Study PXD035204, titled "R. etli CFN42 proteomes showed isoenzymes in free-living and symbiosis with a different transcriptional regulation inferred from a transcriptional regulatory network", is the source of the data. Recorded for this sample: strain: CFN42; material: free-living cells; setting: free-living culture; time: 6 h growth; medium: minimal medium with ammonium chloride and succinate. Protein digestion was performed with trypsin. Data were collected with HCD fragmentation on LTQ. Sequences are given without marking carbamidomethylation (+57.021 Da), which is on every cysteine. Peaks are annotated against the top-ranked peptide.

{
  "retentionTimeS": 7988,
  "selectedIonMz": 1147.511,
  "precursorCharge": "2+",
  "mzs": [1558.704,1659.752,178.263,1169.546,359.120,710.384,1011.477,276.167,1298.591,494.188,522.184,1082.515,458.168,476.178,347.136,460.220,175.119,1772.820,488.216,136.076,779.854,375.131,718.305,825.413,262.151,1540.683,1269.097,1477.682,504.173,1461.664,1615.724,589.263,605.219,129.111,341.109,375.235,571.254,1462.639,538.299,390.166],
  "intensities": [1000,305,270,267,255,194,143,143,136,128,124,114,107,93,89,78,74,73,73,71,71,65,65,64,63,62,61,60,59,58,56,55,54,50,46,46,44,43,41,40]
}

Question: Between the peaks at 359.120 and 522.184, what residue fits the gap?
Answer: It works out to 163.064, which fits tyrosine (Y) (residue mass 163.063).

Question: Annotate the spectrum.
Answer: y1+ = 175.119 | y2+ = 262.151 | y3+ = 375.235 | y4+ = 538.299 | y6+ = 710.384 | y7+ = 825.413 | y9+ = 1011.477 | y10+ = 1082.515 | y11+ = 1169.546 | y12+ = 1298.591 | y13+ = 1461.664 | y14+ = 1558.704 | y14++ = 779.854 | y15+ = 1659.752 | b4+ = 359.120 | b5+ = 522.184 | y14-H2O+ = 1540.683 | b4-H2O+ = 341.109 | b5-H2O+ = 504.173 | b7-H2O+ = 718.305 | a5+ = 494.188 | int PYE = 390.166 | Imm-Y = 136.076

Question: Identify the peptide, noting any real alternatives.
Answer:
* EN(deam)GGYITPYESAGEDATYISR - 95%

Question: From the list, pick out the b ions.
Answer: b4 and b5.

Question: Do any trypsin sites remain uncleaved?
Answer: The peptide contains none.